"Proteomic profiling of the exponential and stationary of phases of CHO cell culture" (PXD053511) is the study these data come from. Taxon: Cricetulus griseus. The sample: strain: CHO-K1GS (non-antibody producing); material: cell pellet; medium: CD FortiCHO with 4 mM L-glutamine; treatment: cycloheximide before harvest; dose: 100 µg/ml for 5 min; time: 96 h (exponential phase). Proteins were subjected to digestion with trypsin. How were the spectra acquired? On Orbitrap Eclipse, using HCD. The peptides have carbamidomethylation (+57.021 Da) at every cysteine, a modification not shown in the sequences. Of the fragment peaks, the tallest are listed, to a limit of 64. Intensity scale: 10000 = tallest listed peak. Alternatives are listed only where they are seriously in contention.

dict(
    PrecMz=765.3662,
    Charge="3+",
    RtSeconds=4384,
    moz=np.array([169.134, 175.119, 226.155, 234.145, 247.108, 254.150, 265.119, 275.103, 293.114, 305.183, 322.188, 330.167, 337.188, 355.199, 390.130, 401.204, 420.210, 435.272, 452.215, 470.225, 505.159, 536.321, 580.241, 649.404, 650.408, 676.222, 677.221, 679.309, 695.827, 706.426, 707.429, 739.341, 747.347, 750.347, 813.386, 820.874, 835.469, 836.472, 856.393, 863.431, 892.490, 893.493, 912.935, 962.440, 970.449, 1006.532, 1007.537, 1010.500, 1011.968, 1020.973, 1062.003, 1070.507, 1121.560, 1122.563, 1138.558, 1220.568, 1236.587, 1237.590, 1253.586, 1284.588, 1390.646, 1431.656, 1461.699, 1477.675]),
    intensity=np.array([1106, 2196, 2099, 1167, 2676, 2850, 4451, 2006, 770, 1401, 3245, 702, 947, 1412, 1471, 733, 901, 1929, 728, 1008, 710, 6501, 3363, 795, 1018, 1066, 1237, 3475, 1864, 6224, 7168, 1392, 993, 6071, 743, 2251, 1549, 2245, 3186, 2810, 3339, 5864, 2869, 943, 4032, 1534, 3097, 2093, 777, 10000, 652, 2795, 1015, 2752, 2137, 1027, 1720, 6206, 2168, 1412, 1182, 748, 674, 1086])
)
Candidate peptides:
  GPVTDLAYSHDGAFLAVCDASK (confident)
PTMs: only the fixed ones
Calculated monoisotopic mass: 2293.0685 Da
Error: +3.6 ppm
Bonds covered: 18 of 21
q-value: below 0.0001
Measured neutral mass: 2293.077 Da
Stretches of unproven order: G1-P2, G12-A13, S21-K22
Peaks accounted for: 226.16 is a3 | 234.15 is y2 | 254.15 is b3 | 305.18 is y3 | 330.17 is int. TDL | 337.19 is b4-H2O | 355.20 is b4 | 401.20 is int. TDLA | 420.21 is y4 | 452.22 is b5-H2O | 470.23 is b5 | 580.24 is y5 | 679.31 is y6 | 695.83 is y13^2 | 739.34 is y14^2 | 750.35 is y7 | 820.87 is y15^2 | 856.39 is y16^2 | 863.43 is y8 | 912.94 is y17^2 | 970.45 is y18^2 | 1010.50 is y9 | 1011.97 is y19-H2O^2 | 1020.97 is y19^2 | 1070.51 is y20^2 | 1138.56 is y11 | 1253.59 is y12 | 1284.59 is b13 | 1390.65 is y13 | 1431.66 is b14 | 1477.68 is y14